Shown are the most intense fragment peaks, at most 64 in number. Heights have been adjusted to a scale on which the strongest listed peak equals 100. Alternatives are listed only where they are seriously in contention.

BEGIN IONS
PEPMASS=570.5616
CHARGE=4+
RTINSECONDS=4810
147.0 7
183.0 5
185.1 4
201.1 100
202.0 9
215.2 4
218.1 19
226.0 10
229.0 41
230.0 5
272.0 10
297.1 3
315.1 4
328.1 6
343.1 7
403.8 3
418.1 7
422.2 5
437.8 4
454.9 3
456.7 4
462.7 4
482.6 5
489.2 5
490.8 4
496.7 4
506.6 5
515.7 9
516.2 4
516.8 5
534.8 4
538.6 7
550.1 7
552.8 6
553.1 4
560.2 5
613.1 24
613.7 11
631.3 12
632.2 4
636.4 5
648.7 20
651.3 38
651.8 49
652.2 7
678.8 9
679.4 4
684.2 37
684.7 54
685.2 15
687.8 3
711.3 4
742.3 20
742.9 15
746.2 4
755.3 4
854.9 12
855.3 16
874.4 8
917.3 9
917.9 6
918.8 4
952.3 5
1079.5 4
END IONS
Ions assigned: y1 +K (147.0) | y2 +A (218.1) | y4 +AE (418.1) | y5 +A (489.2) | y6 +A (560.2) | y7 +A (631.3) | y9 +DK (874.4) | y9++ (437.8) | y11++ +GV (515.7) | y15++ (742.9) | y17++ +PK (855.3) | y19+++ +GA (613.1) | y20+++ +D (651.8) | y21+++ +V (684.7) | b2 +DL (229.0) | b3 +V (328.1) | b10++ (496.7) | a2 (201.1) | y7 iso1 (632.2)
Ranking:
  DLVDGAPKPVKEGVDKAAAAEAK (prob. 0.99)
PTMs: none
Chemical formula: C99H167N27O34
Theoretical neutral mass: 2278.2169 Da
Intensity explained: 52%
Source protein: Large ribosomal subunit protein bL12 (rplL, Q0K605)
Species: Cupriavidus necator

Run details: Taxon: Cupriavidus necator H16. Enzyme: trypsin. MS/MS acquired on Orbitrap Fusion Lumos. Fragment tolerance: 0.5 m/z.